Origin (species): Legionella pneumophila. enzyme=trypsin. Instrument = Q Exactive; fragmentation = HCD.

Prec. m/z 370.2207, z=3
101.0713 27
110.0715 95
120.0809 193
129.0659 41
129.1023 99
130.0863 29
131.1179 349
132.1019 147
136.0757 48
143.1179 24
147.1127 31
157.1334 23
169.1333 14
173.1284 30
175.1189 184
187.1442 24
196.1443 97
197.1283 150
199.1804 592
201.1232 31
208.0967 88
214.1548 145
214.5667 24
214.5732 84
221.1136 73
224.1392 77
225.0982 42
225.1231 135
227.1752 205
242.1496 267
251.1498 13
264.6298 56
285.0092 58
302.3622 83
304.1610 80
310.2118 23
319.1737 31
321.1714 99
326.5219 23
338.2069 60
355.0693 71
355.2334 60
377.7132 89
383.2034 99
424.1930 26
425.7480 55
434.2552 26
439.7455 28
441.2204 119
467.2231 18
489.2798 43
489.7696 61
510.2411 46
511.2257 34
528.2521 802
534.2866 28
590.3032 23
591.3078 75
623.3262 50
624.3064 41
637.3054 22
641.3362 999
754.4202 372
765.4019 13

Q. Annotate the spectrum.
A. 101.0713: immonium Q, 110.0715: immonium H, 173.1284: internal IS-CO, 175.1189: y1, 199.1804: internal II-CO, 201.1232: internal IS, 214.1548: a2, 221.1136: y3++, 224.1392: b2-H2O, 225.0982: internal SH, 225.1231: b2-NH3, 227.1752: internal II, 242.1496: b2, 264.6298: y4++, 304.1610: y2, 321.1714: y5++, 338.2069: b3-NH3, 355.2334: b3, 377.7132: y6++, 424.1930: y3-NH3, 434.2552: y7++, 441.2204: y3, 467.2231: internal ISHE, 489.2798: y8-H2O++, 489.7696: y8-NH3++, 510.2411: y4-H2O, 511.2257: y4-NH3, 528.2521: y4, 623.3262: y5-H2O, 624.3064: y5-NH3, 641.3362: y5, 754.4202: y6

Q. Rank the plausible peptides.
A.
1. LQIIISHER (0.99)

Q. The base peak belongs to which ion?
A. At m/z 641.3362 the ion is y5, which denotes the last 5 residues (ISHER), charge 1+.

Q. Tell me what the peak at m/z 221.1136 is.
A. m/z 221.1136 = y3++; the last 3 residues (HER), charge 2+.